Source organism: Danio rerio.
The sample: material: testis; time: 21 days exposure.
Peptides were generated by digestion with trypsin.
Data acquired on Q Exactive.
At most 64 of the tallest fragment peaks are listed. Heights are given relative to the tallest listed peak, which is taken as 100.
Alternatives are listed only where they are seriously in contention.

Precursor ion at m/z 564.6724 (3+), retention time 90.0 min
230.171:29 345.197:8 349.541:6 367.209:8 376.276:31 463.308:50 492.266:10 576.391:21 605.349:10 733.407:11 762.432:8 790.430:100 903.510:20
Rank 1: (+229.16)-DFLAGGIAAAISK(+229.16) (99%)
Modified residues: a TMT 6/10/11-plex tag on the N-terminus and a TMT 6/10/11-plex tag on K13 | Precursor error: -4.1 ppm | Explained intensity: 96% | Protein: ADP/ATP translocase (slc25a5, Q8JHI0) | Residues: 11-23 | Precursor neutral mass: 1690.995 Da
Peaks accounted for:
376.276: y1 +K(+229.16)
463.308: y2 +S
576.391: y3 +I
345.197: b1 +(+229.16)-D
492.266: b2 +F
605.349: b3 +L
733.407: b5 +AG
790.430: b6 +G
903.510: b7 +I
762.432: a6
230.171: intact tag